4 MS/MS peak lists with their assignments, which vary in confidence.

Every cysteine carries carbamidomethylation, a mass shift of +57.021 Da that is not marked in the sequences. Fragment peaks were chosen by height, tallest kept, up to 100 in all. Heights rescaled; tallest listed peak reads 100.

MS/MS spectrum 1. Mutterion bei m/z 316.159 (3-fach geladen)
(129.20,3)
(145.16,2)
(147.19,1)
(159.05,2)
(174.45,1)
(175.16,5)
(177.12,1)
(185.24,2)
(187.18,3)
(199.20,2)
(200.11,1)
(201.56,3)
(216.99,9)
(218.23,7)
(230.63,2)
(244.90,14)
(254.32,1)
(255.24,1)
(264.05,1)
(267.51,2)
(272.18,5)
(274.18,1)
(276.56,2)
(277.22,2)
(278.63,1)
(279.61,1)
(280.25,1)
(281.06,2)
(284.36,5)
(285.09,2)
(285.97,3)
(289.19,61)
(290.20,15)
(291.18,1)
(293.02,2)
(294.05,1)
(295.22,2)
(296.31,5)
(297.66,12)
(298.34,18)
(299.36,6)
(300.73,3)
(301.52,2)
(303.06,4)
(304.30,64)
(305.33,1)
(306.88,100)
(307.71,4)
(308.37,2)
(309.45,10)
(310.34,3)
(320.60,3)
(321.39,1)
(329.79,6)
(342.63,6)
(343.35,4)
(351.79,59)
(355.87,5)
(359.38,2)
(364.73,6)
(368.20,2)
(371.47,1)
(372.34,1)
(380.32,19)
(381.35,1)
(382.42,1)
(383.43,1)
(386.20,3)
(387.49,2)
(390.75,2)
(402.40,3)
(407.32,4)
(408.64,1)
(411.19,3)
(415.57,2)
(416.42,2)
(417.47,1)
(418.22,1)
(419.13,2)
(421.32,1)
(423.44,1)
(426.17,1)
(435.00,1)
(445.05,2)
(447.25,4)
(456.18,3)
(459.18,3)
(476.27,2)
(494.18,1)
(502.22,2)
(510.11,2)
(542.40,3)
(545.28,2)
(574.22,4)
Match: DEKDGLNR (99%)
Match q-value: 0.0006
Assignments: 175.16: y1, 216.99: a2, 244.90: b4 2+, 289.19: y2, 351.79: y6 2+, 402.40: y3, 545.28: b5, 574.22: y5

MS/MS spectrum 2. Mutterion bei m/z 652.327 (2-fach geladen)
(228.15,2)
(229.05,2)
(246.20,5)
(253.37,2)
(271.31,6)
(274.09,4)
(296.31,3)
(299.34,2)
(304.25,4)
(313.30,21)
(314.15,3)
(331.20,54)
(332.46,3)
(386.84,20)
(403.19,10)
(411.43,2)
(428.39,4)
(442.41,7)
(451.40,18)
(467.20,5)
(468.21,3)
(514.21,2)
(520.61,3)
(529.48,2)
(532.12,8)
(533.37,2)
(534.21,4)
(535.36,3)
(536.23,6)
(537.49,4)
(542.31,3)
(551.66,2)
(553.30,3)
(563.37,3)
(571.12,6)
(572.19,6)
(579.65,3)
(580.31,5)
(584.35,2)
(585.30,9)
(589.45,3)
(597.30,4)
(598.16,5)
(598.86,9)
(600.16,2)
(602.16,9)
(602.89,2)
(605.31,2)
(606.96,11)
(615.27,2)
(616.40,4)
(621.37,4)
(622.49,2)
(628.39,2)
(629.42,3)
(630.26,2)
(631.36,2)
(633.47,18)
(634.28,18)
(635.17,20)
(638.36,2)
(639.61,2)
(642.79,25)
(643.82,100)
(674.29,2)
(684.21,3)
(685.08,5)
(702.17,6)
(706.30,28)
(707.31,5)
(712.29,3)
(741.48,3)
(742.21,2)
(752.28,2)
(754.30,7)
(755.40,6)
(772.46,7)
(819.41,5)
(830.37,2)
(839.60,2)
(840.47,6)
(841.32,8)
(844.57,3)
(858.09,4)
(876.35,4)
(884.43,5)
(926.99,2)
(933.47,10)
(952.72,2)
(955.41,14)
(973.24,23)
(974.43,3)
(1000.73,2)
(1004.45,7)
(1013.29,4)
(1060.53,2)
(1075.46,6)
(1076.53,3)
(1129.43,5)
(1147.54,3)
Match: CLEEGLGVDRR (99%)
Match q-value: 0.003
Assignments: 246.20: a2, 274.09: b2, 313.30: y2-H2O, 331.20: y2, 386.84: y7 2+, 403.19: b3, 451.40: y8 2+, 532.12: b4, 571.12: b5-H2O, 585.30: y5-NH3, 602.16: y5, 684.21: b6-H2O, 702.17: b6, 754.30: y7-H2O, 772.46: y7, 884.43: y8-NH3, 955.41: b9-H2O, 973.24: b9, 974.43: b9 M+1, 1129.43: b10

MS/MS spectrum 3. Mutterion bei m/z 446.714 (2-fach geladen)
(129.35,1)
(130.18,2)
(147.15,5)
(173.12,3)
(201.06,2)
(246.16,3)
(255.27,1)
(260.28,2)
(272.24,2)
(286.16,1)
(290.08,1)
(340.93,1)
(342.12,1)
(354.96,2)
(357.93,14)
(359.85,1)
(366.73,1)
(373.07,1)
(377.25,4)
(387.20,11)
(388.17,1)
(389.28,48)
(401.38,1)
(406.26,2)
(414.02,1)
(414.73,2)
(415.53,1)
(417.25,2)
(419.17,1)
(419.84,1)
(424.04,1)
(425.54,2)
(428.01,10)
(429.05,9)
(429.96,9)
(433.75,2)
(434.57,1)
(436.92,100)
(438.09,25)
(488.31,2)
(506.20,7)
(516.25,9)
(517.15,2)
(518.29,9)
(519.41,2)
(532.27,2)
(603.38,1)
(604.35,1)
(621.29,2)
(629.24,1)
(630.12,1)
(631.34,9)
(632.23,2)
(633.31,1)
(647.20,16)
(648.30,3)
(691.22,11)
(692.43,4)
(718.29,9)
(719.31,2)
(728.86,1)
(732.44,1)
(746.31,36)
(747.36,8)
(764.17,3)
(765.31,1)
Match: DRDEMVK (90%)
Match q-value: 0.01
Assignments: 147.15: y1, 246.16: y2, 272.24: b2, 377.25: y3, 387.20: b3, 388.17: b3 M+1, 389.28: y6 2+, 506.20: y4, 516.25: b4, 517.15: b4 M+1, 647.20: b5, 648.30: b5 M+1, 718.29: a6, 746.31: b6, 747.36: b6 M+1

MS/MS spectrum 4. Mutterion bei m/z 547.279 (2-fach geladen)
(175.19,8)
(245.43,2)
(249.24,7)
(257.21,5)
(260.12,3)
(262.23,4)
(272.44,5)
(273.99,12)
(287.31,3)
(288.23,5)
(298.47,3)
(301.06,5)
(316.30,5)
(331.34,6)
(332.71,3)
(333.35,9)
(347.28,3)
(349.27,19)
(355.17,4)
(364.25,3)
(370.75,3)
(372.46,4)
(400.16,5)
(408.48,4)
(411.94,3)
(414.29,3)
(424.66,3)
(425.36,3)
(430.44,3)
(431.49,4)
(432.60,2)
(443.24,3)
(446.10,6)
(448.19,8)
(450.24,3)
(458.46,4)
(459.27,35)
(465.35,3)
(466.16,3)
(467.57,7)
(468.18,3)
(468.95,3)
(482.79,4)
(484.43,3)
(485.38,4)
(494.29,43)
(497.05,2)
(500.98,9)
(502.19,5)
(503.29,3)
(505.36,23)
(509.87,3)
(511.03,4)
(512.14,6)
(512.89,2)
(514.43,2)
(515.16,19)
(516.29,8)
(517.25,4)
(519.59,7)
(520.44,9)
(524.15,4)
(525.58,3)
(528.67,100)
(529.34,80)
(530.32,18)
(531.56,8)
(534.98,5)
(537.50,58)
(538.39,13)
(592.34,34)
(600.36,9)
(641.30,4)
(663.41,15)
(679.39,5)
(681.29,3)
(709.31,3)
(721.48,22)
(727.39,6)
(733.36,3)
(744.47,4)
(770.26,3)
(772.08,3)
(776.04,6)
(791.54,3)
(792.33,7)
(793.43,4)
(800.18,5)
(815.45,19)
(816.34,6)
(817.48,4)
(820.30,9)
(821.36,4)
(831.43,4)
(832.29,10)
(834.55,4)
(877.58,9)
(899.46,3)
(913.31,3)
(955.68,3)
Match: no confident match

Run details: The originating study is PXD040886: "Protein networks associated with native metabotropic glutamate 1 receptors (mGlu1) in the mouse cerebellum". Source organism: Mus musculus. The study identifies proteins associated with native metabotropic glutamate receptor 1 (mGlu1) in mouse cerebellum by co-immunoprecipitation with anti-mGlu1α antibodies followed by LC-MS/MS. Immunoprecipitations from wild-type cerebellum were compared with those from Grm1 knockout cerebellum, which served as controls for nonspecific binding, using two antibodies (rabbit and guinea pig). Protease for the digest: trypsin. MS instrument: LTQ Orbitrap | fragmentation: CID. Low-resolution MS/MS; allow 0.5 m/z on fragment masses.